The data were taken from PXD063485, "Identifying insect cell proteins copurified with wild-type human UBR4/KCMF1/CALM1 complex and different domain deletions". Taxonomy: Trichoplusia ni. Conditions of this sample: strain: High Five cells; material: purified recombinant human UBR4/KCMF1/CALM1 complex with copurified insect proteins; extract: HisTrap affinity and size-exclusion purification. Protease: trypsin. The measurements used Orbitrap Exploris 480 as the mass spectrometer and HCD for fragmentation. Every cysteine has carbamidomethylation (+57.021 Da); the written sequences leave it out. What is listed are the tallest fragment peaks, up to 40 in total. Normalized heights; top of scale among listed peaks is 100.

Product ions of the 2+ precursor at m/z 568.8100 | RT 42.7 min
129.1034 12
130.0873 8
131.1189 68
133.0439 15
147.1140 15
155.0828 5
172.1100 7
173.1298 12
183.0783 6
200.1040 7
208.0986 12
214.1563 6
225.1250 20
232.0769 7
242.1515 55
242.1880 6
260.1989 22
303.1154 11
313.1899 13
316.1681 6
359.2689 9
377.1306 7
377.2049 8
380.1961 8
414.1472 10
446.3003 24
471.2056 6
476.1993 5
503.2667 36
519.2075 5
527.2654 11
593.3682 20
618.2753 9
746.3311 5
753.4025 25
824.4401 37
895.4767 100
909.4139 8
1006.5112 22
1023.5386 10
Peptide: IQAACFSVLK (almost certain)
Chemical formula: C51H85N13O14S
Calculated mass: 1135.6060 Da
Precursor mass error: -0.5 ppm
Intensity explained: 73%
Backbone bonds with an ion: 9 of 9
From protein: Isocitrate dehydrogenase [NAD] subunit, mitochondrial (LOC113493780, A0A7E5VH01)
Residues: 353-362
Organism: Trichoplusia ni
Fragment assignments:
129.1034 12 y1-18
130.0873 8 y1-17
131.1189 68 unknown
133.0439 15 imm. C(cam)
147.1140 15 y1
155.0828 5 unknown
172.1100 7 int(QA-28)
173.1298 12 unknown
183.0783 6 unknown
200.1040 7 int(QA)
208.0986 12 unknown
214.1563 6 a2
225.1250 20 b2-17
232.0769 7 int(AC)
242.1515 55 b2
242.1880 6 y2-18
260.1989 22 y2
303.1154 11 int(AAC)
313.1899 13 b3
316.1681 6 unknown
359.2689 9 y3
377.1306 7 unknown
377.2049 8 y6^2
380.1961 8 unknown
414.1472 10 unknown
446.3003 24 y4
471.2056 6 unknown
476.1993 5 unknown
503.2667 36 y9-18^2
519.2075 5 unknown
527.2654 11 unknown
593.3682 20 y5
618.2753 9 unknown
746.3311 5 unknown
753.4025 25 y6
824.4401 37 y7
895.4767 100 y8
909.4139 8 unknown
1006.5112 22 y9-17
1023.5386 10 y9